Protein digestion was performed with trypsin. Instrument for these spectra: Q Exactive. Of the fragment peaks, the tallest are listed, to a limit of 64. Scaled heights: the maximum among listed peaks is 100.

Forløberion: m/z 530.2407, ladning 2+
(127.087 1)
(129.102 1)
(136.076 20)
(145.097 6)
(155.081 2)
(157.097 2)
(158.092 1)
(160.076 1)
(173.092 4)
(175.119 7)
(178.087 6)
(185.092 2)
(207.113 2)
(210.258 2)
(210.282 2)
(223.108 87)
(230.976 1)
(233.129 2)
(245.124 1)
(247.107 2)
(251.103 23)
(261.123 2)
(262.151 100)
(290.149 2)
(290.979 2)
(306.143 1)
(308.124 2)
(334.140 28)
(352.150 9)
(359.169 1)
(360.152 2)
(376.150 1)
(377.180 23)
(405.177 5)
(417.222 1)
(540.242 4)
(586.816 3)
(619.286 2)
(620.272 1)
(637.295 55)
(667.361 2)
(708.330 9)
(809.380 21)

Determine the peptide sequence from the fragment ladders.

The precursor, m/z 530.2407 with charge state 2+, has neutral mass 1058.467 Da.

y ions read from the C-terminal end; the starting point is water plus a proton (19.018):
y1 175.119: +156.101 = R
y2 262.151: +87.032 = S
y3 377.180: +115.029 = maybe D
y4 540.242: +163.062 = Y
y5 637.295: +97.053 = P
y6 708.330: +71.035 = A
y7 809.380: +101.050 = T
From the last y ion to the whole peptide (MH+): 250.09 = tentatively C + F, or S + Y, order unknown

With a proton (1.007) as the starting point, the b ladder from the N-terminus reads:
b2 251.103: +250.096 = tentatively C + F, or S + Y, order unknown
b3 352.150: +101.047 = T

Combined: [gap 250.096]TAPY[gap 115.029]SR. These steps give only the mass of each gap.

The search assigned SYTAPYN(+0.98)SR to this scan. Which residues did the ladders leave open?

Gap 250.096 -> SY (250.095)
Gap 115.029 -> N(+0.98) (115.027)
Its calculated mass is 1058.467 Da, and the precursor gives 1058.467.

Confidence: 0.99
Marked peaks: imm Y (136.076), internal TA-CO (145.097), internal TA-H2O (155.081), y1-NH3 (158.092), internal TA (173.092), y1 (175.119), a2 (223.108), internal PY-CO (233.129), y2-NH3 (245.124), b2 (251.103), internal PY (261.123), y2 (262.151), b3-H2O (334.140), b3 (352.150), y3-H2O (359.169), y3-NH3 (360.152), internal PYN(+0.98) (376.150), y3 (377.180), b4-H2O (405.177), y4 (540.242), y5-H2O (619.286), y5-NH3 (620.272), y5 (637.295), y6 (708.330), y7 (809.380)